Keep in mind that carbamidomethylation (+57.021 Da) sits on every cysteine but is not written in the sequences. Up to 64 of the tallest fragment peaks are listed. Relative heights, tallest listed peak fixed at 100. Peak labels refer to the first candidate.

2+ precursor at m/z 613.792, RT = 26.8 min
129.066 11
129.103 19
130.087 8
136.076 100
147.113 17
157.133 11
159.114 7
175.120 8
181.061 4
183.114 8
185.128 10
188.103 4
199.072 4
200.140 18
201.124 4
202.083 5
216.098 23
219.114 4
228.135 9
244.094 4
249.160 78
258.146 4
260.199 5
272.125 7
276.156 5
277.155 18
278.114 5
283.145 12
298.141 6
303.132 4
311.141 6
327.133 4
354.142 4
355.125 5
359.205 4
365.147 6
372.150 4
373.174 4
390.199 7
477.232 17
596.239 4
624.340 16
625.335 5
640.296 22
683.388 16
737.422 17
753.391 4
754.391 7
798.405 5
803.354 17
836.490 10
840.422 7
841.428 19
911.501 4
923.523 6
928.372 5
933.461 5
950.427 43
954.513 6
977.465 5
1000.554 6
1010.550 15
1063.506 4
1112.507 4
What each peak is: 129.103 -> y1-H2O+ | 130.087 -> y1-NH3+ | 136.076 -> imm Y | 147.113 -> y1+ | 202.083 -> int SN | 244.094 -> int NE | 249.160 -> a2+ | 258.146 -> y2-H2O+ | 276.156 -> y2+ | 277.155 -> b2+ | 283.145 -> int FY-CO | 311.141 -> int FY | 327.133 -> int YY | 365.147 -> int YSN | 373.174 -> y3-NH3+ | 390.199 -> y3+ | 477.232 -> y4+ | 640.296 -> y5+ | 803.354 -> y6+ | 950.427 -> y7+ | 1063.506 -> y8+
Interpretation: YIFYYSNEK
Conf.: very high, 99%
PTMs: none
Molecular formula: C60H79N11O17
Matched intensity: 54%
Residues the ladder does not order: none
Likely also present: TNSSVISNYIK (2+), giving 216.098 -> b2+ | 260.199 -> y2+ | 303.132 -> b3+ | 624.340 -> y5+ | 737.422 -> y6+ | 836.490 -> y7+ | 923.523 -> y8+ | 1010.550 -> y9+

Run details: Recorded for this sample: organism: Plasmodium falciparum; strain: NF54; extract: streptavidin pull-down of biotinylated proteins; method: nanoLC-MS/MS Orbitrap Exploris 480 DDA positive mode. The protein sample was treated with trypsin for digestion. Fragmented by HCD.